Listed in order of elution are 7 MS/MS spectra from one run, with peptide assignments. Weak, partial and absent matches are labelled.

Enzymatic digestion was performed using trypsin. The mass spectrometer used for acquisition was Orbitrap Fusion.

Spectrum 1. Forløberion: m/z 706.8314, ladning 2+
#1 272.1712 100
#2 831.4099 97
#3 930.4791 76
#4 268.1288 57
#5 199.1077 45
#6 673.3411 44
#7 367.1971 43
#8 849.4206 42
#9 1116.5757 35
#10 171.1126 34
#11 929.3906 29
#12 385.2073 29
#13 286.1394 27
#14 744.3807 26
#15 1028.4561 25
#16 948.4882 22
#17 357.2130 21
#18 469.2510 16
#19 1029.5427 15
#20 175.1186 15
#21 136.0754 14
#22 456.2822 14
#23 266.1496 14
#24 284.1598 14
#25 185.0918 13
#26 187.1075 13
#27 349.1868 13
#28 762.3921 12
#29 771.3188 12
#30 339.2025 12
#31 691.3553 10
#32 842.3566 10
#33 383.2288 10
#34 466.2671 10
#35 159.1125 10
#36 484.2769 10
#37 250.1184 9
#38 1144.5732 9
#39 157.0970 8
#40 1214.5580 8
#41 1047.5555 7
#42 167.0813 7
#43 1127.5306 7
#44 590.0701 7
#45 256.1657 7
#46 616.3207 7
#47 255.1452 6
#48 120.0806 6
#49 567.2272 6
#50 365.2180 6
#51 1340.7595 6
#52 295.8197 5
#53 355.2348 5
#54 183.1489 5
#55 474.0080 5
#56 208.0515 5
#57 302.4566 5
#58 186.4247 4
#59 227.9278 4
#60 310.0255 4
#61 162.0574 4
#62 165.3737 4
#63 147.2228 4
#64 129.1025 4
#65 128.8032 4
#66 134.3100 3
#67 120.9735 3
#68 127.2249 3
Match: TPSVVSAGFGAS[Phospho]PR
Certainty: almost certain, 98%
Competing matches: n/a
Identified fragments: 120.0806 [immonium F], 157.0970 [int PS-CO], 159.1125 [int SV-CO], 167.0813 [int PS-H2O], 171.1126 [a2], 175.1186 [y1], 185.0918 [int PS], 187.1075 [int SV], 199.1077 [b2], 255.1452 [y2-NH3], 266.1496 [int PSV-H2O], 268.1288 [b3-H2O], 272.1712 [y2], 284.1598 [int PSV], 286.1394 [b3], 357.2130 [a4], 367.1971 [b4-H2O], 383.2288 [int PSVV], 385.2073 [b4], 456.2822 [a5], 466.2671 [b5-H2O], 469.2510 [y5-H3PO4], 484.2769 [b5], 567.2272 [y5], 616.3207 [y6-H3PO4], 673.3411 [y7-H3PO4], 744.3807 [y8-H3PO4], 771.3188 [y7], 831.4099 [y9-H3PO4], 842.3566 [y8], 929.3906 [y9], 930.4791 [y10-H3PO4], 1028.4561 [y10], 1029.5427 [y11-H3PO4], 1116.5757 [y12-H3PO4], 1127.5306 [y11], 1214.5580 [y12]

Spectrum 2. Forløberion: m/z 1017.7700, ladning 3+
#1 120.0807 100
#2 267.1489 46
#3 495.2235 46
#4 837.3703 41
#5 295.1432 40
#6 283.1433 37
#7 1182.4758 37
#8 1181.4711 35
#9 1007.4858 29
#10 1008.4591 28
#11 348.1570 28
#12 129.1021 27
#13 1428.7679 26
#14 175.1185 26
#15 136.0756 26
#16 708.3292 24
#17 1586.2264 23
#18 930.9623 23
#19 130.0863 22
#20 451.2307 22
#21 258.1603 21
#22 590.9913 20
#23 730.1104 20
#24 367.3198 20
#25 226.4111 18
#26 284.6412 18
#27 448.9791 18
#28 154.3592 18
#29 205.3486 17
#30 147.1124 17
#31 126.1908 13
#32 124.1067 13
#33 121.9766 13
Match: FFEALGSGDKDSVAEADEGGDDEQEFER as its M+2 isotope
Certainty: highly likely, 90%
Competing matches: n/a
Identified fragments: 120.0807 [immonium F], 175.1185 [y1], 267.1489 [a2], 295.1432 [b2], 348.1570 [int FEA], 451.2307 [y3], 495.2235 [b4], 708.3292 [y5], 837.3703 [y6], 1181.4711 [y10], 1182.4758 [y10 M+1]

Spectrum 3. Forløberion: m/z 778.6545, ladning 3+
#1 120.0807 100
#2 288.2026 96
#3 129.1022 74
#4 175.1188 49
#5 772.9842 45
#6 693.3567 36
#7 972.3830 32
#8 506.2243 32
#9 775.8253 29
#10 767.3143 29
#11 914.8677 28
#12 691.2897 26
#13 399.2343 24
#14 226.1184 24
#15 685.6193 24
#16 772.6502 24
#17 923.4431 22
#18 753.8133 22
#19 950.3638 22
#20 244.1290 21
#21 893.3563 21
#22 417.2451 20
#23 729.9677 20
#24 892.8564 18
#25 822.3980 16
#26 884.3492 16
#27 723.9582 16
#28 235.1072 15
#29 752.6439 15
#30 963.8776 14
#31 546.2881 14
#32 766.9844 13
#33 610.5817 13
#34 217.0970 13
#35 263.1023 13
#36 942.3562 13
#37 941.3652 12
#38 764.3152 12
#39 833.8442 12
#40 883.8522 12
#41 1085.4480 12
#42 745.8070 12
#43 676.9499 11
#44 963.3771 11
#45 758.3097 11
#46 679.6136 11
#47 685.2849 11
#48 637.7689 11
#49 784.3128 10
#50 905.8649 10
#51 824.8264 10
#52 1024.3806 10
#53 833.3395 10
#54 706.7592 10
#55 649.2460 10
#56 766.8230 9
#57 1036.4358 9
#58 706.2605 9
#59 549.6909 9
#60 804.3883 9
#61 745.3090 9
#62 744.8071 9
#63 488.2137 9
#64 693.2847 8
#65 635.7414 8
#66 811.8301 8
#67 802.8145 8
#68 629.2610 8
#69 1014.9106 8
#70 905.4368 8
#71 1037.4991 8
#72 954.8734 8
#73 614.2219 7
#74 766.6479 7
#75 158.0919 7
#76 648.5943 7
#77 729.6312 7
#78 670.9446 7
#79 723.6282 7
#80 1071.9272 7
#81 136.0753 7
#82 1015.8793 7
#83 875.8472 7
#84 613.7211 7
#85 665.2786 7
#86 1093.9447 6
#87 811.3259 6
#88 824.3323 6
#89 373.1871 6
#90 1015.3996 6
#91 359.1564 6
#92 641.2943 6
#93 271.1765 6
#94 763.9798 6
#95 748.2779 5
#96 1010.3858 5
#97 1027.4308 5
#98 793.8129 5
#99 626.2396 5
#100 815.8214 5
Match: FDKDYDFEQANTEFEELR, carrying a calcium ion in place of two protons (+37.947 Da) at an undetermined site
Certainty: highly likely, 90%
Competing matches: n/a
Identified fragments: 120.0807 [immonium F], 136.0753 [immonium Y], 158.0919 [y1-NH3], 175.1188 [y1], 235.1072 [a2], 244.1290 [int DK], 263.1023 [b2], 271.1765 [y2-NH3], 288.2026 [y2], 359.1564 [int DKD], 373.1871 [b3-H2O], 399.2343 [y3-H2O], 417.2451 [y3], 488.2137 [b4-H2O], 506.2243 [b4], 546.2881 [y4], 549.6909 [b8 2+], 613.7211 [b9 2+], 614.2219 [b9 2+ M+1], 648.5943 [y15 3+], 691.2897 [y16 3+], 693.2847 [y11-H2O 2+], 693.3567 [y5], 706.2605 [b11 2+], 706.7592 [b11 2+ M+1], 729.6312 [y17 3+], 766.8230 [y12-H2O 2+], 767.3143 [y12-NH3 2+], 772.6502 [prec-H2O 3+], 772.9842 [prec-NH3 3+], 775.8253 [y12 2+], 784.3128 [b6], 804.3883 [y6-H2O], 822.3980 [y6], 824.3323 [y13-H2O 2+], 824.8264 [y13-NH3 2+], 833.3395 [y13 2+], 833.8442 [y13 2+ M+1], 905.4368 [y7-H2O], 905.8649 [y14-H2O 2+], 914.8677 [y14 2+], 923.4431 [y7], 963.3771 [y15-H2O 2+], 963.8776 [y15-NH3 2+], 972.3830 [y15 2+], 1027.4308 [y16-H2O 2+], 1036.4358 [y16 2+], 1037.4991 [y8], 1093.9447 [y17 2+]

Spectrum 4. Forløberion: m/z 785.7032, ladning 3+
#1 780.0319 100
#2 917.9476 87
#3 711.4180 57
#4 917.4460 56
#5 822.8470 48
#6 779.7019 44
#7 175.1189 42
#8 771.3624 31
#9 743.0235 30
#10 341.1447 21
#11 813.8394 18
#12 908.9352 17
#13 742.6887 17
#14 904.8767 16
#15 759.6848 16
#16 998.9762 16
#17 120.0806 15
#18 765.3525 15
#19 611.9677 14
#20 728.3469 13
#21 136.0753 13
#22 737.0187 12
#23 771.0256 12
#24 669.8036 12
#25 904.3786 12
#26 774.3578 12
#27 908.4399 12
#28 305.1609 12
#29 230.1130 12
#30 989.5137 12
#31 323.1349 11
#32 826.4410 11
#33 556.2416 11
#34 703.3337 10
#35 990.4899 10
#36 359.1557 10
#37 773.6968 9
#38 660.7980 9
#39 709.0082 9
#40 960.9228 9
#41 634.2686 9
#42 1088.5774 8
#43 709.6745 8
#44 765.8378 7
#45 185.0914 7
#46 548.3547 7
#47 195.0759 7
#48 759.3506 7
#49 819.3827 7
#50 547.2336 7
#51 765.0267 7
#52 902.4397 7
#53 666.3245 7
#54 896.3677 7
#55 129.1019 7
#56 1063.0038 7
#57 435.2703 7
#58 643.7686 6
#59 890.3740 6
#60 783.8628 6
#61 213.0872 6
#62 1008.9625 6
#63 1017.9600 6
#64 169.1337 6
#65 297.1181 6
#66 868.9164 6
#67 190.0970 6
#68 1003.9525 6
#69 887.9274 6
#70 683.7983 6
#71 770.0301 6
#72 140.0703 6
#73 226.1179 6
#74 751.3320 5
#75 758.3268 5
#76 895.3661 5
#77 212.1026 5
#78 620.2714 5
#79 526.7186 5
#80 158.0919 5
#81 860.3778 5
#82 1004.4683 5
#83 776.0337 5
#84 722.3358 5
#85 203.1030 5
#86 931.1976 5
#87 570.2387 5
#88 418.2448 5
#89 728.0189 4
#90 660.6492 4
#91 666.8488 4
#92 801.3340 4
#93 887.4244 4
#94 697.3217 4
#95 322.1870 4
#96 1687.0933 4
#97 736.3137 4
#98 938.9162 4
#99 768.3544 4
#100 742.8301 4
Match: none found

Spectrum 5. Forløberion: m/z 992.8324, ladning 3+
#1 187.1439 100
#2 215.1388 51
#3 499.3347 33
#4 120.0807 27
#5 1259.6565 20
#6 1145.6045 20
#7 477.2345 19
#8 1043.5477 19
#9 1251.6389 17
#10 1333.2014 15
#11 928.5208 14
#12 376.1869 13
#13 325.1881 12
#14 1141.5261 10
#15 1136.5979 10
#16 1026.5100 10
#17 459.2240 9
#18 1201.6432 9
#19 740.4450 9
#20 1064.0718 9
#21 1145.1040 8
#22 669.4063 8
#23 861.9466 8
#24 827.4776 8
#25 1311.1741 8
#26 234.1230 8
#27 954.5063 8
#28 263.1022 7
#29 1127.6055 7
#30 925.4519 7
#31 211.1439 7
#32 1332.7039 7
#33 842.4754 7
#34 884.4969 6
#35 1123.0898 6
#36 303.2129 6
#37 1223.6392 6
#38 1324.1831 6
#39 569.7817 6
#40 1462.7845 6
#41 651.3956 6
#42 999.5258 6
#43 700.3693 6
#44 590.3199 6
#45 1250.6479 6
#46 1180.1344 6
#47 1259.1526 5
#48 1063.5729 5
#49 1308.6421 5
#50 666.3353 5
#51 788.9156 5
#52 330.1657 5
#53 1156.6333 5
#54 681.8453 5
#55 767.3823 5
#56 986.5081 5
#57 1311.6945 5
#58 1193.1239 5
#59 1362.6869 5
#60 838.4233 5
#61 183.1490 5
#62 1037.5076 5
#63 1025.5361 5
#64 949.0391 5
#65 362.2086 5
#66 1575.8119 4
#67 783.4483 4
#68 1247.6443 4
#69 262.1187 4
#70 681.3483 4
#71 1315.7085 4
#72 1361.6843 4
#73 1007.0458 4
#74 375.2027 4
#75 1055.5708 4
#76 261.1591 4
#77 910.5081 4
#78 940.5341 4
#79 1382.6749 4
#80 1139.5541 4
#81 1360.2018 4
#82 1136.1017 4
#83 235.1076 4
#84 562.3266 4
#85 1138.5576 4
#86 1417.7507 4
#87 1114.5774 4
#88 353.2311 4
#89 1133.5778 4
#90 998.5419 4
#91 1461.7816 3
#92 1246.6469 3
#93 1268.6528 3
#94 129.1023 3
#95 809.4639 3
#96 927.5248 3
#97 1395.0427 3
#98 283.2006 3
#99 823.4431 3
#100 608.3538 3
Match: TLFDLYNDRLPINFLDTSATS[Phospho]PVRK
Certainty: almost certain, 98%
Competing matches: n/a
Identified fragments: 120.0807 [immonium F], 129.1023 [y1-H2O], 183.1490 [int LP-CO], 187.1439 [a2], 211.1439 [int LP], 215.1388 [b2], 234.1230 [int NF-CO], 235.1076 [int FD-CO], 261.1591 [int LF], 262.1187 [int NF], 263.1022 [int FD], 303.2129 [y2], 325.1881 [int PIN], 330.1657 [int LDT], 353.2311 [int PVR], 362.2086 [b3], 375.2027 [int INF], 376.1869 [int LFD], 459.2240 [b4-H2O], 477.2345 [b4], 499.3347 [y4], 562.3266 [a5], 569.7817 [b9 2+], 590.3199 [b5], 666.3353 [y5], 669.4063 [y6-H3PO4], 700.3693 [int PINFLD], 740.4450 [y7-H3PO4], 767.3823 [y6], 827.4776 [y8-H3PO4], 838.4233 [y7], 861.9466 [b14 2+], 925.4519 [y8], 928.5208 [y9-H3PO4], 949.0391 [y17-H3PO4 2+], 1026.5100 [y9], 1043.5477 [y10-H3PO4], 1063.5729 [y19-H3PO4 2+], 1064.0718 [y19-H3PO4 2+ M+1], 1138.5576 [b9], 1139.5541 [b9 M+1], 1141.5261 [y10], 1145.1040 [y20-H3PO4 2+], 1145.6045 [y20-H3PO4 2+ M+1], 1156.6333 [y11-H3PO4], 1201.6432 [y21-H3PO4 2+], 1223.6392 [a10], 1250.6479 [y21 2+], 1251.6389 [b10], 1259.1526 [y22-H3PO4 2+], 1332.7039 [y23-H3PO4 2+], 1333.2014 [y23-H3PO4 2+ M+1], 1417.7507 [y13-H3PO4], 1461.7816 [b12], 1462.7845 [b12 M+1], 1575.8119 [b13]

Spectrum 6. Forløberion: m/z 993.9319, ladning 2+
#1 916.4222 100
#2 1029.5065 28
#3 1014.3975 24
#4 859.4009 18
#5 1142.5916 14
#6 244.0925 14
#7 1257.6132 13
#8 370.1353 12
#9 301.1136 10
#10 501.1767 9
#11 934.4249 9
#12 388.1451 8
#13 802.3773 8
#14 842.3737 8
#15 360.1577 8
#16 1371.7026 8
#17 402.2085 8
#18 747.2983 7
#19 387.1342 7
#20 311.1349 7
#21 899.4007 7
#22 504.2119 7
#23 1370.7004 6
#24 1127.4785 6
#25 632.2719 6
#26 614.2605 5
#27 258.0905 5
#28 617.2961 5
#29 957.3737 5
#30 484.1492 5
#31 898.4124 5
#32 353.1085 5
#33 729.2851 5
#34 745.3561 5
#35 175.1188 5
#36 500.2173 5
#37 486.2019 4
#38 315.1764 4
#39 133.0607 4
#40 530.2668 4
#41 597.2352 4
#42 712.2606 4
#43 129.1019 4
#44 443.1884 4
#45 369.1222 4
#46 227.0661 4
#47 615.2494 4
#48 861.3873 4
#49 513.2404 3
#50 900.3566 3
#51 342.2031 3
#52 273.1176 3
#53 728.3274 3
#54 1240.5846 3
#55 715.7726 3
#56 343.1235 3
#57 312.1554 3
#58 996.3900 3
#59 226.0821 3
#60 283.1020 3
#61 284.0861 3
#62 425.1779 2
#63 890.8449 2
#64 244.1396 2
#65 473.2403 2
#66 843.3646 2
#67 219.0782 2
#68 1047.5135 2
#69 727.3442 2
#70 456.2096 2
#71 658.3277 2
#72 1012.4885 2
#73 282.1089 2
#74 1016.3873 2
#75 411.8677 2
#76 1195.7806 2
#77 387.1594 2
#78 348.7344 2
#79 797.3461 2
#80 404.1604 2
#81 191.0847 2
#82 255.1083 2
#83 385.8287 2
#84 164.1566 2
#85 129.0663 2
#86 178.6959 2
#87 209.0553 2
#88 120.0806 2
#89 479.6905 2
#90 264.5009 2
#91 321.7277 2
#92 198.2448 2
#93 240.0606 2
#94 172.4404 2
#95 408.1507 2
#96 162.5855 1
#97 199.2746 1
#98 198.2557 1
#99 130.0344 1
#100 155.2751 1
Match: DQGSMLDLIGGGSQQSAS[Phospho]R
Certainty: highly likely, 95%
Competing matches: n/a
Identified fragments: 175.1188 [y1], 191.0847 [int SM-CO], 219.0782 [int SM], 226.0821 [b2-H2O], 227.0661 [b2-NH3], 244.0925 [b2], 244.1396 [y2-H3PO4], 273.1176 [a3], 283.1020 [b3-H2O], 284.0861 [b3-NH3], 301.1136 [b3], 315.1764 [y3-H3PO4], 342.2031 [int LDL], 360.1577 [int MLD], 370.1353 [b4-H2O], 388.1451 [b4], 402.2085 [y4-H3PO4], 404.1604 [int QGSM], 473.2403 [int MLDL], 501.1767 [b5-H2O], 530.2668 [y5-H3PO4], 614.2605 [b6-H2O], 615.2494 [b6-NH3], 632.2719 [b6], 658.3277 [y6-H3PO4], 729.2851 [b7-H2O], 745.3561 [y7-H3PO4], 747.2983 [b7], 802.3773 [y8-H3PO4], 842.3737 [b8-H2O], 843.3646 [b8-NH3], 859.4009 [y9-H3PO4], 900.3566 [y8], 916.4222 [y10-H3PO4], 957.3737 [y9], 996.3900 [y10-H2O], 1012.4885 [b10-H2O], 1014.3975 [y10], 1029.5065 [y11-H3PO4], 1127.4785 [y11], 1142.5916 [y12-H3PO4], 1257.6132 [y13-H3PO4], 1370.7004 [y14-H3PO4], 1371.7026 [y14-H3PO4 M+1]

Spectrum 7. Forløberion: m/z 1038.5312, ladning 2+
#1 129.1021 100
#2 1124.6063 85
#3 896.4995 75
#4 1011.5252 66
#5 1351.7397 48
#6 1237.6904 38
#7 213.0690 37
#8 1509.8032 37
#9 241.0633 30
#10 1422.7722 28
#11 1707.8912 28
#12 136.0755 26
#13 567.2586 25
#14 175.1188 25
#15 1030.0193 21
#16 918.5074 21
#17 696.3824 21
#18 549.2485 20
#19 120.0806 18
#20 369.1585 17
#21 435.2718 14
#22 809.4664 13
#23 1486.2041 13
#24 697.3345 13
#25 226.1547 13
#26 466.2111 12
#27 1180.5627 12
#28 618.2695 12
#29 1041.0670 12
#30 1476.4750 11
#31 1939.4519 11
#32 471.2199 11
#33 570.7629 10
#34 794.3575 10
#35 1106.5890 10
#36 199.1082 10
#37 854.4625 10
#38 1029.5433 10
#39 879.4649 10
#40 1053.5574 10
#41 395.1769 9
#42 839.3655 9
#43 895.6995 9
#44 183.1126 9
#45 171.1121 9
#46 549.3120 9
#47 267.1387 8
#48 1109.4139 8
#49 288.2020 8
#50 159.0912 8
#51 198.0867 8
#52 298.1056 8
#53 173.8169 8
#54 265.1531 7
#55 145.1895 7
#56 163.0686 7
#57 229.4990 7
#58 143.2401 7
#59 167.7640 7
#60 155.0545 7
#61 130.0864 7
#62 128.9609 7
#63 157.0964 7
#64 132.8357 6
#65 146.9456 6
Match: C[Pyro-carbamidomethyl]PKPTSANILDSLFNFIR
Certainty: more likely than not, 75%
Competing matches: n/a
Identified fragments: 120.0806 [immonium F], 171.1121 [int PT-CO], 175.1188 [y1], 199.1082 [int PT], 213.0690 [a2], 226.1547 [int PK], 241.0633 [b2], 288.2020 [y2], 369.1585 [b3], 435.2718 [y3], 466.2111 [b4], 471.2199 [int PTSAN], 549.2485 [b5-H2O], 549.3120 [y4], 567.2586 [b5], 696.3824 [y5], 809.4664 [y6], 839.3655 [b8], 854.4625 [y15 2+], 879.4649 [y7-NH3], 896.4995 [y7], 918.5074 [y16 2+], 1011.5252 [y8], 1030.0193 [prec-NH3 2+], 1106.5890 [y9-H2O], 1124.6063 [y9], 1180.5627 [b11], 1237.6904 [y10], 1351.7397 [y11], 1422.7722 [y12], 1509.8032 [y13], 1707.8912 [y15]